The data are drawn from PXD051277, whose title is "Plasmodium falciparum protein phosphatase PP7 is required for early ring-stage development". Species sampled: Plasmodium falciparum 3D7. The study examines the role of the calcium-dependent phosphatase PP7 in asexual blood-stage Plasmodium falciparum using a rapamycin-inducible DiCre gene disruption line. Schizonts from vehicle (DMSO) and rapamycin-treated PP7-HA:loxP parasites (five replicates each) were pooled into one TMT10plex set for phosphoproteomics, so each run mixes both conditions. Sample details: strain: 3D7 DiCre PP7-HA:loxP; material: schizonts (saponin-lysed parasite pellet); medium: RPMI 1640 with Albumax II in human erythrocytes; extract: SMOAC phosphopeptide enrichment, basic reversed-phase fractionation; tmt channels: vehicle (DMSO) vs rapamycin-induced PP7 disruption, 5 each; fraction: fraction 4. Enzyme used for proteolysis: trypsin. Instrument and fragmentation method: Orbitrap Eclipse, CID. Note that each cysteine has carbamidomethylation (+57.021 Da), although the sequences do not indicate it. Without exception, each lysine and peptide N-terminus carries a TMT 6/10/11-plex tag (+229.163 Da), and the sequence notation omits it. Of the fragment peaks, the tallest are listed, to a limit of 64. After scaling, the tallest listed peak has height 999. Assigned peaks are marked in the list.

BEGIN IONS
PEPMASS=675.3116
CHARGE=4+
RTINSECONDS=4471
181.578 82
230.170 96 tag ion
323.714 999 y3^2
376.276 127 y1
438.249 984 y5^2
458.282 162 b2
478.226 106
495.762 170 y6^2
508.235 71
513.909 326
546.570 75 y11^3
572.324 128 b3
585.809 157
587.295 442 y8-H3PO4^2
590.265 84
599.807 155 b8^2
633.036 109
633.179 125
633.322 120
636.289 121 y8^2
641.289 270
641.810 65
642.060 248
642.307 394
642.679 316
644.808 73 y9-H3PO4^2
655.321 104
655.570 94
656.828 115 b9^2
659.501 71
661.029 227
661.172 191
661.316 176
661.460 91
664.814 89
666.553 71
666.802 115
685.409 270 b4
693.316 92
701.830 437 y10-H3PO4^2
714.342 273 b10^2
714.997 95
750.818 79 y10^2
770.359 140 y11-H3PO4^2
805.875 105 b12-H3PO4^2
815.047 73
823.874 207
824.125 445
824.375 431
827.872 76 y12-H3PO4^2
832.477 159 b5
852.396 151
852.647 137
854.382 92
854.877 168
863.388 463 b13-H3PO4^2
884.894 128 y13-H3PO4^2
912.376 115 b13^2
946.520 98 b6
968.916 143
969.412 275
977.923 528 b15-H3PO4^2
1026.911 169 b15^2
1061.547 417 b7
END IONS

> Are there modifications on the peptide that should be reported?
Yes, record phosphorylation on S12.

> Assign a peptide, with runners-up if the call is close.
IDNLFNDHNDNS[Phospho]DNDNRK 99%

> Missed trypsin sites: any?
1, located after R17.

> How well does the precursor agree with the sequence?
Error in ppm: -0.5 (calculated m/z 675.3119).